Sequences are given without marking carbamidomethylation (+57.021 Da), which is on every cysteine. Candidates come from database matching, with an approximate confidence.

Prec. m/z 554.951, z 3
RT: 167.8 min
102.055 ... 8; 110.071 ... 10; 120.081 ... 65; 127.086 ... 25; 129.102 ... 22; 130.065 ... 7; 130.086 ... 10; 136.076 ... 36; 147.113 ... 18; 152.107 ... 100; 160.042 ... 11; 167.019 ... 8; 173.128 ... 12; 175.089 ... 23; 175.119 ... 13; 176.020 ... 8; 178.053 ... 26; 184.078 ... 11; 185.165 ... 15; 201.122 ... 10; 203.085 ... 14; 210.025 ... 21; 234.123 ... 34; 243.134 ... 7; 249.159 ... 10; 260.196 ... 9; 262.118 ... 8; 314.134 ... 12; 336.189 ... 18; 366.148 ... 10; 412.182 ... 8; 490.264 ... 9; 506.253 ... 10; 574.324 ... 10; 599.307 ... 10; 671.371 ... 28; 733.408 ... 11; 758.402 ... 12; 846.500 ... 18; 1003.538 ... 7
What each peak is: 147.113: y1, 260.196: y2, 574.324: y5, 671.371: y6, 336.189: y6 2+, 758.402: y7, 203.085: b2, 366.148: b3, 129.102: y1-H2O, 130.086: y1-NH3, 175.089: a2, 314.134: PDT internal, 412.182: PADQ internal, 136.076: immonium Y
ID: AMYLPDTLSPADQLK (99%)
PTMs: none
Elemental formula: C74H119N17O24S
Theoretical neutral mass: 1661.8335 Da
Matched intensity: 33%
Backbone bonds with an ion: 7 of 14
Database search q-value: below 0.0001
Precursor neutral mass: 1661.831 Da
Residues whose order the peaks leave open: A1-M2, L4-L8, A11-Q13

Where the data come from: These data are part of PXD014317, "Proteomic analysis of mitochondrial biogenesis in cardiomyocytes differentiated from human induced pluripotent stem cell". Species in the dataset: Homo sapiens and Mus musculus. Conditions of this sample: material: iPSC-derived cardiomyocytes; time: day 105 of differentiation; extract: mitochondria-enriched protein extract. Proteins were subjected to digestion with trypsin. Instrument: Q Exactive.